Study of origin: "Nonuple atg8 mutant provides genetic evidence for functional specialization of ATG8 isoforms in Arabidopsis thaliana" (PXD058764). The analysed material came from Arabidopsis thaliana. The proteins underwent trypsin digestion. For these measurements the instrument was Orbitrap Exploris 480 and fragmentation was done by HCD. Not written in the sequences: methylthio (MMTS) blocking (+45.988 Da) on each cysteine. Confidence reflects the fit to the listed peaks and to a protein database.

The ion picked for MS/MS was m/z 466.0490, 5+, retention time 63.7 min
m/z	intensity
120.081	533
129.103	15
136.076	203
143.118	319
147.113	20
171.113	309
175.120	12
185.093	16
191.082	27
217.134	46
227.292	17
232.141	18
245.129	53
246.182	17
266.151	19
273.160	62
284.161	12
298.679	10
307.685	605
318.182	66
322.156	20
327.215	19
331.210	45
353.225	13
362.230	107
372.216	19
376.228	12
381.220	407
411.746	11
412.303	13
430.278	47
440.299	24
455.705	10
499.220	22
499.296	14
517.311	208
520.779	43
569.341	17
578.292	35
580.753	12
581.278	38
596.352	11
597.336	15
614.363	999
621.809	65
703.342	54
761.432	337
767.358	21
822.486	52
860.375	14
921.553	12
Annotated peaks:
147.113: y_1 +K
246.182: y_2 +V
520.779: y_9^2
578.292: y_10^2 +D
621.809: y_11^2 +S
703.342: y_12^2 +Y
327.215: b_3 +RLG
440.299: b_4 +I
376.228: b_7^2 +Q[Ammonia-loss]TV
822.486: b_8 +A
411.746: b_8^2
921.553: b_9 +V
129.103: y_1-H2O
318.182: b_6-NH3^2
412.303: a_4
136.076: Y immonium
First choice: RLGIQ[Ammonia-loss]TVAVYSDADRDSLHVK
Estimated probability: 0.40